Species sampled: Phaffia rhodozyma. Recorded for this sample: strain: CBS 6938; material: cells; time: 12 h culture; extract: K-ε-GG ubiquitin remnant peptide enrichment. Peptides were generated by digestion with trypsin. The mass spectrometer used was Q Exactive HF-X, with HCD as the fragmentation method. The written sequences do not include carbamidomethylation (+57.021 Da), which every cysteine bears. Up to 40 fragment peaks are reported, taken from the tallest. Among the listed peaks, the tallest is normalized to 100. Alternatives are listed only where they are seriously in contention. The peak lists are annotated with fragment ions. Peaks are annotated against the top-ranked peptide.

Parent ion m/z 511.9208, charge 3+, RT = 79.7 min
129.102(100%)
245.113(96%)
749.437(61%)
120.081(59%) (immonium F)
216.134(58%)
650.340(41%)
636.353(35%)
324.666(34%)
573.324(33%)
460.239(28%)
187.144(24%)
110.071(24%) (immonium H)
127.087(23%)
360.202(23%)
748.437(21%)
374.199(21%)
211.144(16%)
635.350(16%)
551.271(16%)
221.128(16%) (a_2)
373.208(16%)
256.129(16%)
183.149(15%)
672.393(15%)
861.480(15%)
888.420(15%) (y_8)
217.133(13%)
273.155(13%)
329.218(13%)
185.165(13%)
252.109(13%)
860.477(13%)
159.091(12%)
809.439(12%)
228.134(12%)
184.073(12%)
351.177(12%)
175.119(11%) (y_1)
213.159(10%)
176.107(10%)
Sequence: FTFLHSTSFGYAR, probability 60% / something else, probability 40%
Precursor neutral mass: 1532.741 Da